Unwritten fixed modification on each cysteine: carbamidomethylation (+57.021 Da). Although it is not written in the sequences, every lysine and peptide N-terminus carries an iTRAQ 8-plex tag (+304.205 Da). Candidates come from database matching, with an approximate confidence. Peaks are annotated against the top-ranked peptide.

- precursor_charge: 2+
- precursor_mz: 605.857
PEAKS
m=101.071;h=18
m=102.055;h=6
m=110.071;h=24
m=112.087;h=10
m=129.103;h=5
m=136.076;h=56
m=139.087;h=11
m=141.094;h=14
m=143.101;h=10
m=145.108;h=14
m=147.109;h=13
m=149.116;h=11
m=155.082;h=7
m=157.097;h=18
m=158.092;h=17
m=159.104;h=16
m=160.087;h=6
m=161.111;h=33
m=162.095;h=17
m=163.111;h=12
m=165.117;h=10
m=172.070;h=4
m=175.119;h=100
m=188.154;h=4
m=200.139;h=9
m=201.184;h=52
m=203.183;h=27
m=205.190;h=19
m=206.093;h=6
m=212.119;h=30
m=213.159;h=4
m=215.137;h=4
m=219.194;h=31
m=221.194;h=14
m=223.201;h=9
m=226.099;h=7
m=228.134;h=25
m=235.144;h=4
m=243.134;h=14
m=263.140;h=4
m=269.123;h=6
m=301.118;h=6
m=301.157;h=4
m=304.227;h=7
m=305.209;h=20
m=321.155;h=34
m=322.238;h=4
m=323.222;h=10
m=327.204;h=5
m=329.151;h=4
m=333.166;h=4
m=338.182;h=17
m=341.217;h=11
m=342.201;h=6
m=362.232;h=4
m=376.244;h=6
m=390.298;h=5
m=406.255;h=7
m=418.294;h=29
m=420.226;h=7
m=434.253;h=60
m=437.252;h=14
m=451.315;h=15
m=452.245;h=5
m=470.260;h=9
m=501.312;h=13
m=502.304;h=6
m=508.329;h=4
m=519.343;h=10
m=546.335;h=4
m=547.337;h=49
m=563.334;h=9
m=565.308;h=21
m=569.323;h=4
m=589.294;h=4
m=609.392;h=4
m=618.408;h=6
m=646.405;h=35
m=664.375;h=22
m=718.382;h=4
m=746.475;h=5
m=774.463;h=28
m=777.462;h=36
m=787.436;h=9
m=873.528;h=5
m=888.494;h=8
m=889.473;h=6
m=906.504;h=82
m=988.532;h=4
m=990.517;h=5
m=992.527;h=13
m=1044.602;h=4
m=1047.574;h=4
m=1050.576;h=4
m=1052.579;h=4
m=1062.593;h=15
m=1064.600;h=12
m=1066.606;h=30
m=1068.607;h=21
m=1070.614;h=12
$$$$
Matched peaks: 175.119 is y1 +R, 338.182 is y2 +Y, 437.252 is y3 +V, 565.308 is y4 +Q, 664.375 is y5 +V, 777.462 is y6 +L, 434.253 is b1 +E, 547.337 is b2 +L, 646.405 is b3 +V, 774.463 is b4 +Q, 873.528 is b5 +V, 158.092 is y1-NH3, 321.155 is y2-NH3, 420.226 is y3-NH3, 406.255 is a1, 519.343 is a2, 618.408 is a3, 327.204 is int. VQV, 341.217 is int. LVQ, 101.071 is imm. Q, 102.055 is imm. E, 112.087 is imm. R-NH3, 136.076 is imm. Y, 305.209 is cleaved tag
ID: ELVQVYR, confident
Modified residues: only the fixed ones
Molecular formula: C48[13C]7H91N14[15N]O15
Theoretical neutral mass: 1209.7024 Da
Cleavages seen: 6 of 6
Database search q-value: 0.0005
Species: Phaeodactylum tricornutum
Precursor neutral mass: 1209.699 Da
Order taken from the database: none

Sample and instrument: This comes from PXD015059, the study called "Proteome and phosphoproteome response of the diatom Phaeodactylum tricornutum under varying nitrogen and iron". The sample is from Phaeodactylum tricornutum. The protein sample was treated with trypsin for digestion. The spectra were recorded on LTQ Orbitrap Velos.